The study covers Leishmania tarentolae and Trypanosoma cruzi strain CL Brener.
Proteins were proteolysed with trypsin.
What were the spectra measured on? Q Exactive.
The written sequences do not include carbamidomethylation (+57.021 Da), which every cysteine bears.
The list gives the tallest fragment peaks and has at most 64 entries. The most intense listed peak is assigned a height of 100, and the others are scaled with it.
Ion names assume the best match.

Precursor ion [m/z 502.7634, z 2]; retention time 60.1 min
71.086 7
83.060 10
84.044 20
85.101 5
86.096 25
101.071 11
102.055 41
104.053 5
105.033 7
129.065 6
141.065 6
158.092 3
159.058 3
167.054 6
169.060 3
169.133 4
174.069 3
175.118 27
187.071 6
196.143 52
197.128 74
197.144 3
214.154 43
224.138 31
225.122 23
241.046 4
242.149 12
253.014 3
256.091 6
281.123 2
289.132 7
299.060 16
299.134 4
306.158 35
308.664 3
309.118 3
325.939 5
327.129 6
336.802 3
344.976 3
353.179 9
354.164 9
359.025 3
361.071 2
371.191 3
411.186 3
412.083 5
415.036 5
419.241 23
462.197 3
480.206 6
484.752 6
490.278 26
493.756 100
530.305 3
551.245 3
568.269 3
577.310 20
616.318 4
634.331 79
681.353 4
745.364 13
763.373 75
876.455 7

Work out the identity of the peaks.
  84.044 imm E-H2O
  86.096 imm L/I
  101.071 a1
  102.055 imm E
  104.053 imm M
  158.092 y1-NH3
  169.060 int EG-H2O
  175.118 y1
  187.071 int EG
  214.154 a2
  224.138 b2-H2O
  225.122 b2-NH3
  242.149 b2
  289.132 y2-NH3
  306.158 y2
  308.664 y6-H2O++
  353.179 b3-H2O
  354.164 b3-NH3
  371.191 b3
  411.186 b4-NH3
  419.241 y3
  490.278 y4
  493.756 precursor-H2O++
  568.269 b6-H2O
  577.310 y5
  616.318 y6-H2O
  634.331 y6
  681.353 b7-H2O
  745.364 y7-H2O
  763.373 y7
  876.455 y8

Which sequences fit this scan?
QLEGSAIMR
How sure: 99%
Other possibilities: none